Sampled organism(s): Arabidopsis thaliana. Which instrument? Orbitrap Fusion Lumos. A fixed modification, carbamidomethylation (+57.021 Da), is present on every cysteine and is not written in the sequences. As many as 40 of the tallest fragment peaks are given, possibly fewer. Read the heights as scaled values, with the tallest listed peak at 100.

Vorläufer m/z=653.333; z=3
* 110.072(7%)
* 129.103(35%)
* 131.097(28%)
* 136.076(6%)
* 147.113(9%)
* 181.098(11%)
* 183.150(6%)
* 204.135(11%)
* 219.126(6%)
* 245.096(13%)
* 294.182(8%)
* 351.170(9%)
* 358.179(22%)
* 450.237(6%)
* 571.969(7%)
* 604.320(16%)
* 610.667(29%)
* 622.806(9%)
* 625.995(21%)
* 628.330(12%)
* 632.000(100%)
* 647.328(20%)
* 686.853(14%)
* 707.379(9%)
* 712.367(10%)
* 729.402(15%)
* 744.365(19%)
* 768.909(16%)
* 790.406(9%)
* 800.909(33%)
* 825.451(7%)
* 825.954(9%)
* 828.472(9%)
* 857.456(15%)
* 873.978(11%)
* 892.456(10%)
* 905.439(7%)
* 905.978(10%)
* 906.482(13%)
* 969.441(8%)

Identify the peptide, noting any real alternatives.
M(ox)PIIDKFKDM(ox)GTVVM(ox)GK 99%

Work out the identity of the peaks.
- y1, 147.113
- y2, 204.135
- y3, 351.170
- y4, 450.237
- y7, 707.379
- y9, 969.441
- y11^2, 622.806
- y12^2, 686.853
- y13^2, 744.365
- y14^2, 800.909
- y15^2, 857.456
- y15^3, 571.969
- y16^2, 905.978
- y16^3, 604.320
- b2, 245.096
- b3, 358.179
- y1-H2O, 129.103
- y8-CH4SO, 790.406
- y9-CH4SO, 905.439
- y13-CH4SO^2, 712.367
- y14-CH4SO^2, 768.909
- y15-CH4SO^2, 825.451
- y16-CH4SO^2, 873.978
- b2-CH4SO, 181.098
- b3-CH4SO, 294.182
- p-CH4SO^3, 632.000
- p-H2O^3, 647.328
- y15-CH4SO^2 M+1, 825.954
- y16^2 M+1, 906.482